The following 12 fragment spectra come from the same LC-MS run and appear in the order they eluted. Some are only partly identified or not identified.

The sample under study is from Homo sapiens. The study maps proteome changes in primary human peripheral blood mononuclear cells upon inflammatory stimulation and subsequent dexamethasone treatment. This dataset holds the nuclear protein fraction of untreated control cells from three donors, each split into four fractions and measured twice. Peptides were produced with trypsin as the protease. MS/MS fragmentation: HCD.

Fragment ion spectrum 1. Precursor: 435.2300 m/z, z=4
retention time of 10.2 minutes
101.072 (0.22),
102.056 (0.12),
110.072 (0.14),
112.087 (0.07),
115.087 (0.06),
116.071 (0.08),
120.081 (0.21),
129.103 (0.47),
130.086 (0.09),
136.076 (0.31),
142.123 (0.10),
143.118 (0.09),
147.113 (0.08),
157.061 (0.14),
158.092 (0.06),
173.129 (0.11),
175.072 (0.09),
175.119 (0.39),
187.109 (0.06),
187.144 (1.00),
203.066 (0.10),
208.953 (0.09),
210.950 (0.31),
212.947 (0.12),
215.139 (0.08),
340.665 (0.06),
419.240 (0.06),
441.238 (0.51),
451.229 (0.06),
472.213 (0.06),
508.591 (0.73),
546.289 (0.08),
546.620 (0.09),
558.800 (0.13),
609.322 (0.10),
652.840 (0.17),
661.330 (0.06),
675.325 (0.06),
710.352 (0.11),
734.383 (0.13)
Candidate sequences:
1. TISDSTSRRPSVFER (prob. 90%)
Modifications: none
Mass error: +5.9 ppm
Intensity explained: 61%
Backbone bonds with an ion: 6 of 14
Labelled peaks: 175.119 = y1; 451.229 = y3; 734.383 = y6; 441.238 = y11 3+; 508.591 = y13 3+; 546.289 = y14 3+; 215.139 = b2; 158.092 = y1-NH3; 558.800 = y9-NH3 2+; 609.322 = y10-NH3 2+; 652.840 = y11-NH3 2+; 710.352 = y12-NH3 2+; 187.144 = a2; 175.072 = int. SD-CO; 187.109 = int. SV; 203.066 = int. SD; 102.056 = E immonium; 112.087 = R-NH3 immonium; 120.081 = F immonium; 546.620 = y14 3+ M+1

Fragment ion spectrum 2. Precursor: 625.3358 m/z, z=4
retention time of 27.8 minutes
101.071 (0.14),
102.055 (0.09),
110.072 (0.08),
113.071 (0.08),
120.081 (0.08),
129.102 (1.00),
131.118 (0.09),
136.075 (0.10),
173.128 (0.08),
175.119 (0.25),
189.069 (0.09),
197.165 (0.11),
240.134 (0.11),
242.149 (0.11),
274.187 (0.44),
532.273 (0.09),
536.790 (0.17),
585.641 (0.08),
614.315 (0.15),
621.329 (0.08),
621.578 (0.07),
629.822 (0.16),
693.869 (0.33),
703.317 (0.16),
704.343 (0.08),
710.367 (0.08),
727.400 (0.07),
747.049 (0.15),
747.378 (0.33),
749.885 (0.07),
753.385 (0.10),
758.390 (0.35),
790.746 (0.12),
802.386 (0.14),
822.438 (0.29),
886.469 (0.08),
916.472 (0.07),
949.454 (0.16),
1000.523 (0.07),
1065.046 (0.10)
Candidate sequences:
1. KLQEDLQKEKADRAALEEEVR (prob. 99%)
Modifications: none
Mass error: +0.2 ppm
Intensity explained: 50%
Backbone bonds with an ion: 14 of 20
Labelled peaks: 175.119 = y1; 274.187 = y2; 532.273 = y4; 916.472 = y8; 536.790 = y9 2+; 629.822 = y11 2+; 693.869 = y12 2+; 758.390 = y13 2+; 822.438 = y14 2+; 886.469 = y15 2+; 1000.523 = y17 2+; 1065.046 = y18 2+; 710.367 = y18 3+; 790.746 = y20 3+; 614.315 = b5; 727.400 = b6; 749.885 = y13-NH3 2+; 242.149 = int. LQ; 101.071 = Q immonium; 102.055 = E immonium

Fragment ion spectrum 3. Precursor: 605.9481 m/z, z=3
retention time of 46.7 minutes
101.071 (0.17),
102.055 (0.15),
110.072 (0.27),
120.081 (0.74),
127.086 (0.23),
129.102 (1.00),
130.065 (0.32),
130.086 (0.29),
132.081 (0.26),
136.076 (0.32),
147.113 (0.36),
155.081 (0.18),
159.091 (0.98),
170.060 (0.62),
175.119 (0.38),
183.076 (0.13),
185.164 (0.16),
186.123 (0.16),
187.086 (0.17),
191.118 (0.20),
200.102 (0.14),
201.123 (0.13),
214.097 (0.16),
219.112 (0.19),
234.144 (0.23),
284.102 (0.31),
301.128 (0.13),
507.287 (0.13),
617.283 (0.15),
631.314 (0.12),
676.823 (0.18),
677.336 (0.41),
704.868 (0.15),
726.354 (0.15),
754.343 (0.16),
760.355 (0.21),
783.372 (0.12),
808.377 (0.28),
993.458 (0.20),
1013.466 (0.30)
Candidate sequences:
1. WNVEM(ox)ESSRFQATSK (prob. 60%)
Labelled peaks: 147.113 = y1; 234.144 = y2; 301.128 = b2; 129.102 = y1-H2O; 130.086 = y1-NH3; 284.102 = b2-NH3; 101.071 = Q immonium; 102.055 = E immonium; 120.081 = F immonium; 159.091 = W immonium

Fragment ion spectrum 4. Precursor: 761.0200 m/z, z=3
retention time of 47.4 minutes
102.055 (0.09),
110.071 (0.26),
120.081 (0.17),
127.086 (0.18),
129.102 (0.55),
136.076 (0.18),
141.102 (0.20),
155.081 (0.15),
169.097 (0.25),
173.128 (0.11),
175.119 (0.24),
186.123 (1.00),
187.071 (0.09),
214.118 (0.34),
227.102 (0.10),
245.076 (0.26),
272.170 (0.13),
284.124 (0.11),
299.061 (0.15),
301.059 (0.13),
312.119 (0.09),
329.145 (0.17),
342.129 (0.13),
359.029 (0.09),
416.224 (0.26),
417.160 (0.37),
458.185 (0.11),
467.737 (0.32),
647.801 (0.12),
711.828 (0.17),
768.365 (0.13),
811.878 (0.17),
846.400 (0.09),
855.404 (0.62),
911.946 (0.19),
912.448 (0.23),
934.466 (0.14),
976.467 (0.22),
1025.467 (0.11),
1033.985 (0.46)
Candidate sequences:
1. NVDELSSLQSSADTSSSRPGSR picked at isotope +1 (prob. 90%)
Modifications: none
Intensity explained: 65%
Backbone bonds with an ion: 10 of 21
Labelled peaks: 175.119 = y1; 416.224 = y4; 934.466 = y9; 467.737 = y9 2+; 647.801 = y13 2+; 711.828 = y14 2+; 768.365 = y15 2+; 855.404 = y17 2+; 911.946 = y18 2+; 976.467 = y19 2+; 1033.985 = y20 2+; 214.118 = b2; 329.145 = b3; 458.185 = b4; 846.400 = y17-H2O 2+; 1025.467 = y20-NH3 2+; 312.119 = b3-NH3; 186.123 = a2; 127.086 = int. PG-CO; 155.081 = int. PG; 187.071 = int. AD; 245.076 = int. DE; 102.055 = E immonium; 912.448 = y18 2+ M+1

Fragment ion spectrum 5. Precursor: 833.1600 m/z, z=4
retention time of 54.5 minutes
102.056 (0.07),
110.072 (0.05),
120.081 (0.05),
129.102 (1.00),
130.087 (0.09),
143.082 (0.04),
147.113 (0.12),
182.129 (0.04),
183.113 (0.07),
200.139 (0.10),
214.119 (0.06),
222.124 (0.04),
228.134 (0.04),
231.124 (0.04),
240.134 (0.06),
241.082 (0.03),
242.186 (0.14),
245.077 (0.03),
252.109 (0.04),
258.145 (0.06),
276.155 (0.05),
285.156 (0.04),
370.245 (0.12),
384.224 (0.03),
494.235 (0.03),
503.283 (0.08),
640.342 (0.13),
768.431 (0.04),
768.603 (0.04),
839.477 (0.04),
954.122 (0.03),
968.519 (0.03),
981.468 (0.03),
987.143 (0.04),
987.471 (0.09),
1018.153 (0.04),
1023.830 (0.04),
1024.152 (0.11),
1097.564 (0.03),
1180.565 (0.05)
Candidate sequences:
1. LKQVEDEKN(deam)SFREQLEEEEEAKHNLEK (prob. 50%)
2. LKQVEDEKNSFREQ(deam)LEEEEEAKHNLEK (prob. 35%)
Labelled peaks (best match): 147.113 = y1; 276.155 = y2; 503.283 = y4; 640.342 = y5; 214.119 = y5 3+; 768.431 = y6; 839.477 = y7; 968.519 = y8; 1097.564 = y9; 1180.565 = y19 2+; 987.471 = y24 3+; 242.186 = b2; 370.245 = b3; 129.102 = y1-H2O; 130.087 = y1-NH3; 258.145 = y2-H2O; 494.235 = int. HNLE; 102.056 = E immonium; 110.072 = H immonium; 120.081 = F immonium

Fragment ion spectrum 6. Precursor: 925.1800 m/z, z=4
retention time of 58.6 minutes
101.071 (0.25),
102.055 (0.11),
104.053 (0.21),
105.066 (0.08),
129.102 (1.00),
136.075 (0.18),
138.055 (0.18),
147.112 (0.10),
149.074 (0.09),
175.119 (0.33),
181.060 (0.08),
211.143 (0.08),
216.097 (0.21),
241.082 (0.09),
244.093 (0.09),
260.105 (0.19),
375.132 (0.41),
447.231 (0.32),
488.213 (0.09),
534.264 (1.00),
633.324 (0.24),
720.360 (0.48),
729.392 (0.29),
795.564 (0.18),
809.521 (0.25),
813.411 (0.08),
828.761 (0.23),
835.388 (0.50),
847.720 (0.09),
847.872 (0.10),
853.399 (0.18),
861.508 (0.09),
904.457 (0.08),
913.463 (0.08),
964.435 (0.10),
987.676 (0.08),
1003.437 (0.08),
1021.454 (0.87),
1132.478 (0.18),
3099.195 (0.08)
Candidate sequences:
1. (ac)-MQDIKLPLSKGTM(ox)DDISQEEGSSQGEDSVSGSQR (prob. 45%)
2. (ac)-M(ox)QDIKLPLSKGTMDDISQEEGSSQGEDSVSGSQR (prob. 15%)
Labelled peaks (best match): 175.119 = y1; 447.231 = y4; 534.264 = y5; 633.324 = y6; 720.360 = y7; 835.388 = y8; 964.435 = y9; 1021.454 = y10; 1003.437 = y10-H2O; 1132.478 = y11-NH3; 211.143 = int. LP; 216.097 = int. SQ; 244.093 = int. QD; 101.071 = Q immonium; 102.055 = E immonium; 104.053 = M immonium

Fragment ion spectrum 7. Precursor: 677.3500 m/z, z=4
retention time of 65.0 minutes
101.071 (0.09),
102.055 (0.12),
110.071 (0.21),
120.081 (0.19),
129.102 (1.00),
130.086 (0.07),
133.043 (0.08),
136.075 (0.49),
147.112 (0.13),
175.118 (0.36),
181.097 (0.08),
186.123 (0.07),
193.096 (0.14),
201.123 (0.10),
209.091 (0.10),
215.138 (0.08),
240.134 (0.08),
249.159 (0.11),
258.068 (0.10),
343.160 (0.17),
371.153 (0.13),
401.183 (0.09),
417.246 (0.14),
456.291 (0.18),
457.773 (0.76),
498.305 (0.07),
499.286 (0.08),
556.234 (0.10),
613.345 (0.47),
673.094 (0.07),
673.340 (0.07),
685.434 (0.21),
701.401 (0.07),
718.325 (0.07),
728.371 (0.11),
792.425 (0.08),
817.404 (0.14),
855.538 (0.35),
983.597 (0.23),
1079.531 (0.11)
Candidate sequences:
1. EPGYKAEGKYKDDPVDLRLDIER (prob. 90%)
Modifications: none
Mass error: +1.8 ppm
Intensity explained: 40%
Backbone bonds with an ion: 6 of 22
Labelled peaks: 175.118 = y1; 417.246 = y3; 457.773 = y7 2+; 613.345 = y10 2+; 728.371 = y12 2+; 792.425 = y13 2+; 209.091 = b2-H2O; 1079.531 = b19-NH3 2+; 102.055 = a1; 673.094 = p-NH3 4+; 498.305 = int. DLRL; 136.075 = Y immonium; 673.340 = p-NH3 4+ M+1

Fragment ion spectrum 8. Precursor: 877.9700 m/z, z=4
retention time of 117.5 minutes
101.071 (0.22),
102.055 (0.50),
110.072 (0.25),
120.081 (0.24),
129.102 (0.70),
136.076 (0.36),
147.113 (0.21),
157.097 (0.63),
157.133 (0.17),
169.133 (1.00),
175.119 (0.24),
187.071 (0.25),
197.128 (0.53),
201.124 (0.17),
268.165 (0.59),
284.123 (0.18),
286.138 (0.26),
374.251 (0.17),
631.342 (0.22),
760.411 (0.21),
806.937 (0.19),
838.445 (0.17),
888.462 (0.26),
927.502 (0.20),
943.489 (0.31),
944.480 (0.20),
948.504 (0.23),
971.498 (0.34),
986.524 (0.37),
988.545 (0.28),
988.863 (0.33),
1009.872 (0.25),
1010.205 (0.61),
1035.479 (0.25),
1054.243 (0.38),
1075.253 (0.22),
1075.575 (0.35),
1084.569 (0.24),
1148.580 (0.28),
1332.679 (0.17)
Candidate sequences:
1. VGEPVALSEEERLKLAQQQAALLM(ox)QQEERAK (prob. 90%)
Modifications: oxidation on M24
Mass error: +4.4 ppm
Intensity explained: 55%
Backbone bonds with an ion: 12 of 30
Labelled peaks: 147.113 = y1; 374.251 = y3; 888.462 = y7; 1035.479 = y8; 1148.580 = y9; 631.342 = y10 2+; 1332.679 = y11; 986.524 = y17 2+; 948.504 = y24 3+; 1009.872 = y26 3+; 1075.253 = y28 3+; 157.097 = b2; 286.138 = b3; 201.124 = y2-NH3; 971.498 = y8-CH4SO; 760.411 = b14-H2O 2+; 129.102 = a2; 268.165 = int. PVA; 284.123 = int. GEP; 101.071 = Q immonium; 102.055 = E immonium; 1010.205 = y26 3+ M+1

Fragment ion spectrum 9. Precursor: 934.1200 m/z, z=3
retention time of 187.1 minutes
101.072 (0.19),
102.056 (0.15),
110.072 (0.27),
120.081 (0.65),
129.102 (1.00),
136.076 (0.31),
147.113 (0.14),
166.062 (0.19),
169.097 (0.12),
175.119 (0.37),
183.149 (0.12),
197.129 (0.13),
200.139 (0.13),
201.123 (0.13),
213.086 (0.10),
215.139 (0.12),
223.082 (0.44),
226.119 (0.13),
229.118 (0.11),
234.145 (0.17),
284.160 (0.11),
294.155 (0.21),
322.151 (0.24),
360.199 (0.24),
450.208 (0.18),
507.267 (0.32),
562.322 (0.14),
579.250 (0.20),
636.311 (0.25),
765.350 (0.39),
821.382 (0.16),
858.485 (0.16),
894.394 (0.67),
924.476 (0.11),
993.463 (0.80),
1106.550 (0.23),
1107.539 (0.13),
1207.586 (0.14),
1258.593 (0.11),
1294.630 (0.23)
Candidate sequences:
1. AKLLEEM(ox)DQEFGVSTLVEEEFGQR (prob. 90%)
Modifications: oxidation on M7
Mass error: +3.9 ppm
Intensity explained: 52%
Backbone bonds with an ion: 11 of 23
Labelled peaks: 175.119 = y1; 360.199 = y3; 507.267 = y4; 636.311 = y5; 765.350 = y6; 894.394 = y7; 993.463 = y8; 1106.550 = y9; 1207.586 = y10; 1294.630 = y11; 200.139 = b2; 197.129 = int. TL-H2O; 201.123 = int. VE-CO; 215.139 = int. TL; 229.118 = int. VE; 101.072 = Q immonium; 102.056 = E immonium; 120.081 = F immonium

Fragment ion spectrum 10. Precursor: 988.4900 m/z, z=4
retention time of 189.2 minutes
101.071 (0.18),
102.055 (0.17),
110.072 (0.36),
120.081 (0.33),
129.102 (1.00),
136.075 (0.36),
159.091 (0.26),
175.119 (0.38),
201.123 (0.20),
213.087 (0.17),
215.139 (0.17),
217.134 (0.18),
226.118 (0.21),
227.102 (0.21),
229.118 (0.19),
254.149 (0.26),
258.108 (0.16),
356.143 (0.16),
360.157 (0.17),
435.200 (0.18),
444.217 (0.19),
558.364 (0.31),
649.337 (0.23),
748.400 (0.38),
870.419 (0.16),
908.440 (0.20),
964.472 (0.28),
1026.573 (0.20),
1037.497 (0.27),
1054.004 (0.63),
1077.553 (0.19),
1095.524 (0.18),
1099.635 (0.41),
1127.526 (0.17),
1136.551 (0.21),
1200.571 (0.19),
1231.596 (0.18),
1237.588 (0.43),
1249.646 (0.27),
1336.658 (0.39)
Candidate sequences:
1. LKNDIEEQETLLGTIM(ox)PEEESAKVC(cam)LTDVTIMER (prob. 90%)
Modifications: oxidation on M16 and carbamidomethylation on C25
Mass error: +2.5 ppm
Intensity explained: 38%
Backbone bonds with an ion: 11 of 33
Labelled peaks: 175.119 = y1; 435.200 = y3; 649.337 = y5; 748.400 = y6; 964.472 = y8; 1077.553 = y9; 1237.588 = y10; 1336.658 = y11; 1054.004 = y18 2+; 1127.526 = y19 2+; 1200.571 = b10; 1095.524 = y19-CH4SO 2+; 356.143 = int. PEE; 101.071 = Q immonium; 102.055 = E immonium

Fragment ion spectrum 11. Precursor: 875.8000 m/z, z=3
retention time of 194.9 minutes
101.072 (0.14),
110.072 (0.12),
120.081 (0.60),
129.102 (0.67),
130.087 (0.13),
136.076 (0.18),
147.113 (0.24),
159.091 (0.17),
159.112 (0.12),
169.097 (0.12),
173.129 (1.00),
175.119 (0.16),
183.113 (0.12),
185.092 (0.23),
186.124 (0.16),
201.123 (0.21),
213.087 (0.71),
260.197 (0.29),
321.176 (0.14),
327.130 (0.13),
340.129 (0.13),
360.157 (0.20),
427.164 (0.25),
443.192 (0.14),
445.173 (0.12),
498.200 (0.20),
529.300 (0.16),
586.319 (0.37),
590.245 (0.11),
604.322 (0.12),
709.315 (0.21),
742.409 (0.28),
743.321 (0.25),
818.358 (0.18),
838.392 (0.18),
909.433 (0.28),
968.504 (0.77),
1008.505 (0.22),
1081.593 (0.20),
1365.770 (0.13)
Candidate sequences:
1. SLPDFTELDLQGKVLPEGVGPGDIK picked at isotope +1 (prob. 90%)
Modifications: none
Intensity explained: 68%
Backbone bonds with an ion: 9 of 24
Labelled peaks: 147.113 = y1; 260.197 = y2; 529.300 = y5; 586.319 = y6; 742.409 = y8; 968.504 = y10; 1081.593 = y11; 1365.770 = y14; 201.123 = b2; 129.102 = y1-H2O; 130.087 = y1-NH3; 183.113 = b2-H2O; 173.129 = a2; 185.092 = int. PD-CO; 186.124 = int. GK; 213.087 = int. PD; 327.130 = int. GPGD; 360.157 = int. PDF; 590.245 = int. PDFTE; 101.072 = Q immonium; 120.081 = F immonium

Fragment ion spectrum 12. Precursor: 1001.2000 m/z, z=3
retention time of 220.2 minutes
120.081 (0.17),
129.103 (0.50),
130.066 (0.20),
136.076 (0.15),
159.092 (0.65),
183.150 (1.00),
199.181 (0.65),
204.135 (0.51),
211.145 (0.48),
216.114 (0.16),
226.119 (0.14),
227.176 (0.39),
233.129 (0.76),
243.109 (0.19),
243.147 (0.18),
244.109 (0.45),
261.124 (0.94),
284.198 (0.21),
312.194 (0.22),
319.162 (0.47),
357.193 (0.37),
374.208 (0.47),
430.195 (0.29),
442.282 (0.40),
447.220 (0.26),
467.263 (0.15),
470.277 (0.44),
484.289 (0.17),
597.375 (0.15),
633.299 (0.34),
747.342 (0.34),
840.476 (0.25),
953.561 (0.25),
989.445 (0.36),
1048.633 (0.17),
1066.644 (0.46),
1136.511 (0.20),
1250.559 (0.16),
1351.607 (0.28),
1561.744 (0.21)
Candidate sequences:
1. LLGWIQNKIPYLPITNFNQNWQDGK picked at isotope +1 (prob. 90%)
Modifications: none
Intensity explained: 94%
Backbone bonds with an ion: 15 of 24
Labelled peaks: 204.135 = y2; 319.162 = y3; 447.220 = y4; 633.299 = y5; 747.342 = y6; 989.445 = y8; 1136.511 = y9; 1250.559 = y10; 1351.607 = y11; 1561.744 = y13; 227.176 = b2; 284.198 = b3; 470.277 = b4; 953.561 = b8; 1066.644 = b9; 129.103 = y1-H2O; 430.195 = y4-NH3; 1048.633 = b9-H2O; 199.181 = a2; 442.282 = a4; 183.150 = int. IP-CO; 211.145 = int. IP; 216.114 = int. GW-CO; 233.129 = int. PY-CO; 243.109 = int. QN; 243.147 = int. NK; 244.109 = int. GW; 261.124 = int. PY; 312.194 = int. PIT; 357.193 = int. LGW; 374.208 = int. IPY; 484.289 = int. IQNK; 120.081 = F immonium; 136.076 = Y immonium; 159.092 = W immonium